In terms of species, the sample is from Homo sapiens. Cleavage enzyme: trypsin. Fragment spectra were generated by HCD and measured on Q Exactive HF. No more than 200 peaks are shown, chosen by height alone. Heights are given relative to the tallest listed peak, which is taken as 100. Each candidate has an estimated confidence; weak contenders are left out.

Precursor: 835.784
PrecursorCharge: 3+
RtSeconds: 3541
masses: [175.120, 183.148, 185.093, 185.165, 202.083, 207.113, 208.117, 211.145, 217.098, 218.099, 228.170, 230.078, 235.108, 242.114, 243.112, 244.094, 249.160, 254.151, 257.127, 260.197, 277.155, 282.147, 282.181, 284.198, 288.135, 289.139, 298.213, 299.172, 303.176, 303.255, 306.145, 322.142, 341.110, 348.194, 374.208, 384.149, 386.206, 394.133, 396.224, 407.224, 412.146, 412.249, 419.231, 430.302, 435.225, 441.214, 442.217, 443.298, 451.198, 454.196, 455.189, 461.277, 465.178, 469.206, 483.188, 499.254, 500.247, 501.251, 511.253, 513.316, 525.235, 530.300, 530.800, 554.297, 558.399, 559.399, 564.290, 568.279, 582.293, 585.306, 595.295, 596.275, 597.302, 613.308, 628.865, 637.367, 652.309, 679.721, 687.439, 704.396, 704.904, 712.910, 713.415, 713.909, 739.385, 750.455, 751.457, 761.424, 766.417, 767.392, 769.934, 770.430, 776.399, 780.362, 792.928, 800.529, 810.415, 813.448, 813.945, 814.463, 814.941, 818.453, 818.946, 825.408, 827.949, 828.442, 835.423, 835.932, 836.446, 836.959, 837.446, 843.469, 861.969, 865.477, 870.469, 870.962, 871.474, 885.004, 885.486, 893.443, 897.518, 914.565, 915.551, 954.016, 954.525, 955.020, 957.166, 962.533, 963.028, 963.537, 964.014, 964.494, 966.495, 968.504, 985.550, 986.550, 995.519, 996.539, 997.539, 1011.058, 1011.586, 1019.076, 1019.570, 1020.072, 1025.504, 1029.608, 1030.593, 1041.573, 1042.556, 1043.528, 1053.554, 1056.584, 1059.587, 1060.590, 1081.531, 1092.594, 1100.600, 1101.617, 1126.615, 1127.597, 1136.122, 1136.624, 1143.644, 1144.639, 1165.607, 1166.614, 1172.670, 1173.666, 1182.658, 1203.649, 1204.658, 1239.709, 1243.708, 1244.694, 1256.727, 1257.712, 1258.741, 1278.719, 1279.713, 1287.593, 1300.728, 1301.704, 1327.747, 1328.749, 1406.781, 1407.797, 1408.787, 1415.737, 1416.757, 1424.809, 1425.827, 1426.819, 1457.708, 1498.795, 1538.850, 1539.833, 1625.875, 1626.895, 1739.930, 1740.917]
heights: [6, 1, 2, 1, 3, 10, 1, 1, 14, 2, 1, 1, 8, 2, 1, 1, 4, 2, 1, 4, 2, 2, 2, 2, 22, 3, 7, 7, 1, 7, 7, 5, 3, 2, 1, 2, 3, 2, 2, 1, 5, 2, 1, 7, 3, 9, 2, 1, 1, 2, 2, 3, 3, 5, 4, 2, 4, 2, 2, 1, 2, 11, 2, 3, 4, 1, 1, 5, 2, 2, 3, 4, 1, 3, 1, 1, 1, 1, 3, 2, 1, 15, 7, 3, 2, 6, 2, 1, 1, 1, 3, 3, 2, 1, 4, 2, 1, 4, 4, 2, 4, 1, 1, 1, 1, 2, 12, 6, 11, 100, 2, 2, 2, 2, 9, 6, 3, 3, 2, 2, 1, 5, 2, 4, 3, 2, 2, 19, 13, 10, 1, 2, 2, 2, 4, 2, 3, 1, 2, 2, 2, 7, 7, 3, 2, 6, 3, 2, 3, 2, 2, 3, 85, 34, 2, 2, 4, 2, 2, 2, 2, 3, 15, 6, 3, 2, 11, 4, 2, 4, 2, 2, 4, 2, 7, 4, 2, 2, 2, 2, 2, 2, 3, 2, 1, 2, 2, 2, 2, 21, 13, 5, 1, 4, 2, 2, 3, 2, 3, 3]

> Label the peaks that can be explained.
288.135 is b3-H2O; 1424.809 is y13; 962.533 is y17(2+); 1143.644 is y10; 712.910 is y13(2+); 217.098 is b2-H2O; 963.028 is y17(2+) 13C; 963.537 is y17(2+) 13C2; 207.113 is a2; 441.214 is a4; 870.469 is y16(2+); 235.108 is b2; 306.145 is b3; 1256.727 is y11; 713.415 is y13(2+) 13C; 430.302 is y4; 1019.570 is y18(2+) 13C; 1019.076 is y18(2+); 298.213 is int(IK[Propionyl]); 299.172 is int(K[Propionyl]N); 1144.639 is y10 13C; 1029.608 is y9; 322.142 is int(SAY); 914.565 is y8; 469.206 is b4; 260.197 is y2; 249.160 is int(YI-CO); 813.448 is y15(2+); 558.399 is y5; 500.247 is int(K[Propionyl]NSN); 954.016 is y17-NH3(2+); 813.945 is y15(2+) 13C; 1100.600 is y19(2+); 1327.747 is y12; 770.430 is y14(2+) 13C; 461.277 is int(YIK[Propionyl]); 687.439 is y6; 954.525 is y17-NH3(2+) 13C; 202.083 is int(NS); 435.225 is int(SAYI); 289.139 is b3-H2O 13C; 1625.875 is y15; 1136.624 is y20(2+) 13C; 769.934 is y14(2+); 554.297 is a5; 1739.930 is y16; 386.206 is int(K[Propionyl]NS); 1020.072 is y18(2+) 13C2; 1407.797 is y13-NH3; 704.396 is y13-NH3(2+); 955.020 is y17-NH3(2+) 13C2; 1126.615 is y10-NH3; 1081.531 is b9; 282.181 is int(PAL); 1239.709 is y11-NH3; 1127.597 is y20-NH3(2+); 396.224 is int(NPAL); 442.217 is a4 13C; 1328.749 is y12 13C; 582.293 is b5; 800.529 is y7; 1538.850 is y14; 284.198 is int(GLL); 1136.122 is y20(2+); 861.969 is y16-NH3(2+); 218.099 is b2-H2O 13C; 1011.586 is y9-H2O; 511.253 is int(PALND); 348.194 is int(AYI); 501.251 is int(K[Propionyl]NSN) 13C; 277.155 is int(YI); 628.865 is y11(2+); 766.417 is b6; 451.198 is b4-H2O; 1406.781 is y13-H2O; 559.399 is y5 13C; 208.117 is a2 13C; 230.078 is int(ND); 761.424 is y14-NH3(2+); 564.290 is b5-H2O

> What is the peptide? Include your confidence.
#1 FSAYIK[Propionyl]NSNPALNDNLEKGLLK | good, 90%

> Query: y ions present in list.
y2, y4, y5, y6, y7, y8, y9, y10, y11, y12, y13, y14, y15, y16, y17, y18, y19 and y20.